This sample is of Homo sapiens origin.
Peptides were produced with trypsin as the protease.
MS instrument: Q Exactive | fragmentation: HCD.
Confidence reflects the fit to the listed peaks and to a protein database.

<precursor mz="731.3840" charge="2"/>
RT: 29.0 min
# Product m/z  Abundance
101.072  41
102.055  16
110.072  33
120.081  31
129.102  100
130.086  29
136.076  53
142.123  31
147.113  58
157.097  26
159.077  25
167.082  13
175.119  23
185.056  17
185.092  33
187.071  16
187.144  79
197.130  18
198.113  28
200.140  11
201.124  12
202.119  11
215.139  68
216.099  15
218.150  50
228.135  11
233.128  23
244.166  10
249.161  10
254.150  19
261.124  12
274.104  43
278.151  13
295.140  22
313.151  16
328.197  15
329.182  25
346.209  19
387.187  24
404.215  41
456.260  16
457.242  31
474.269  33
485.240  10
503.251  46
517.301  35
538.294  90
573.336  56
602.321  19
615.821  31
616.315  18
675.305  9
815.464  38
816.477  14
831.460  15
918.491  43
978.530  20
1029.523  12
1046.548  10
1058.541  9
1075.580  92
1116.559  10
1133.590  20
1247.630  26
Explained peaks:
- y1-H2O, 129.102
- y8, 1075.580
- y8 2+, 538.294
- a2, 187.144
- b2, 215.139
- y1, 147.113
- y5, 573.336
- imm. Y, 136.076
- y2, 218.150
- internal-PYK[Glutaryl], 503.251
- internal-TGD, 274.104
- imm. Q, 101.072
- y6, 815.464
- y4, 474.269
- y4-NH3, 457.242
- y1-NH3, 130.086
- y10, 1247.630
- internal-TG, 159.077
- y3-NH3, 329.182
- b4, 387.187
- internal-PY-CO, 233.128
- y7, 978.530
- y3, 346.209
- b3-H2O, 254.150
- internal-PYK[Glutaryl]V, 602.321
- b2-H2O, 197.130
- y4-H2O, 456.260
- y3-H2O, 328.197
- internal-PY, 261.124
- y2-NH3, 201.124
- y2-H2O, 200.140
- internal-VQ, 228.135
- a3, 244.166
- b9, 1116.559
Ranked matches:
1. ITGDPYK[Glutaryl]VQQAK (90%)
Modified residues: glutarylation on K7; Formula: C65H104N16O22; Error: +1.6 ppm; Protein match: Far upstream element-binding protein 1 (FUBP1, Q96AE4); Position in protein: 237-248; Taxon: Homo sapiens; Precursor neutral mass: 1460.753 Da